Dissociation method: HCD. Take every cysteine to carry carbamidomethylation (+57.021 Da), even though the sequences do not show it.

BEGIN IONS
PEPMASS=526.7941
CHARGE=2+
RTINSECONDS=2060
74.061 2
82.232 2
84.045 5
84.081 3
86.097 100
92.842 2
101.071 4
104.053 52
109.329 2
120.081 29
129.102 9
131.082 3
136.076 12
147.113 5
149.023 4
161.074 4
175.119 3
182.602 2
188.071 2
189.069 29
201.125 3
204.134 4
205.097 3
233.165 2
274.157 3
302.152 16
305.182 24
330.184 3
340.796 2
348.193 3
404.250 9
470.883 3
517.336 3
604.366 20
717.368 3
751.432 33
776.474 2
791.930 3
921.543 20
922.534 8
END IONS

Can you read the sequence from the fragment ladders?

The precursor, m/z 526.7941 with charge state 2+, has neutral mass 1051.574 Da.

Series: y; read from: C-terminus; start: water plus a proton (19.018):
y1 147.113: +128.095 = K
y2 204.134: +57.021 = G
y3 305.182: +101.048 = T
y4 404.250: +99.068 = V
y5 517.336: +113.086 = L/I
y6 604.366: +87.030 = S
y7 751.432: +147.066 = F
y9 921.543: +170.111 = possibly A + V, or G + L/I
Spacing between the final y ion and MH+: 131.04 = M

b ladder (N-terminus first), start = proton (1.007):
b2 189.069: +188.062 = possibly G + M, or S + T
b3 302.152: +113.083 = L/I

Across the two ladders, b 189.069 to the complement of y 921.543: 57.02 = G

Match: MGIFSLVTGK, calculated mass 1051.574 Da. Note that the steps do not separate L from I.

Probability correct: 0.99
Ions assigned:
74.061  T immonium
84.081  K-NH3 immonium
86.097  L/I immonium
104.053  M immonium
120.081  F immonium
129.102  y1-H2O
147.113  y1
161.074  a2
189.069  b2
201.125  int(SL)
204.134  y2
274.157  a3
302.152  b3
305.182  y3
330.184  int(IFS-H2O)
348.193  int(IFS)
404.250  y4
517.336  y5
604.366  y6
751.432  y7
921.543  y9